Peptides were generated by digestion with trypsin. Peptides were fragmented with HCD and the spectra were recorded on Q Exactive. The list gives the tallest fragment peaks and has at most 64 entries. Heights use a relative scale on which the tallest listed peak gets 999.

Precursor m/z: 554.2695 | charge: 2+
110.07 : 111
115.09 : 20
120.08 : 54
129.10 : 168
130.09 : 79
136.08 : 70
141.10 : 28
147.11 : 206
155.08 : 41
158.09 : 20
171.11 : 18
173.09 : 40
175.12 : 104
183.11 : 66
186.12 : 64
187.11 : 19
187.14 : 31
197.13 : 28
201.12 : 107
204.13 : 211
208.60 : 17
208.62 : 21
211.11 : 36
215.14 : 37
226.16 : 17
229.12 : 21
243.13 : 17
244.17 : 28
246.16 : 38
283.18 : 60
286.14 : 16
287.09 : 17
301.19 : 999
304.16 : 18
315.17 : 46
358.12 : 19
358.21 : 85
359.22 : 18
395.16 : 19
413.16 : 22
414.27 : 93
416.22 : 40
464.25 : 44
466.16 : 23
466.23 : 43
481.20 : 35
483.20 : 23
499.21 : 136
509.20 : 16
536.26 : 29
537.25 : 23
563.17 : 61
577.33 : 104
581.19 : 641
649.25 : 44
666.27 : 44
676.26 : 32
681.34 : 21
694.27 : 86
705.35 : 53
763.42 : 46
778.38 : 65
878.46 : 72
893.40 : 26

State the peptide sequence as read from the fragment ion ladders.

Precursor (2+) at m/z 554.2695: neutral mass 1106.524 Da.

y series from the C-terminal end, starting value H2O + H+ (19.018):
y1 147.11: +128.09 = K
y2 204.13: +57.02 = G
y3 301.19: +97.06 = P
y4 414.27: +113.08 = L/I
Remaining mass between the last y ion and MH+: 693.26 = a gap that this step does not resolve

b fragments, read from the N-terminus, starting with one proton (1.007):
b2 186.12: +185.11 = a gap (could be G + K, in either order)
b3 315.17: +129.05 = E
b4 466.16: +150.99 = C(+47.98)
b5 581.19: +115.03 = D
b6 694.27: +113.08 = L/I

From these steps alone: [gap 185.11]EC(+47.98)DLLPGK. Any L could be I.

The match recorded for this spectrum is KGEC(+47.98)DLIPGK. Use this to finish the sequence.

KG weighs 185.116, for the gap of 185.11.
Its calculated mass is 1106.528 Da, and the precursor gives 1106.524.

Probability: 0.90
Annotated peaks: 129.10 [y1-H2O], 130.09 [y1-NH3], 147.11 [y1], 155.08 [int. PG], 186.12 [b2], 187.11 [y2-NH3], 201.12 [int. DL-CO], 204.13 [y2], 229.12 [int. DL], 283.18 [y3-H2O], 301.19 [y3], 315.17 [b3], 414.27 [y4], 466.16 [b4], 563.17 [b5-H2O], 581.19 [b5], 666.27 [a6], 676.26 [b6-H2O], 694.27 [b6]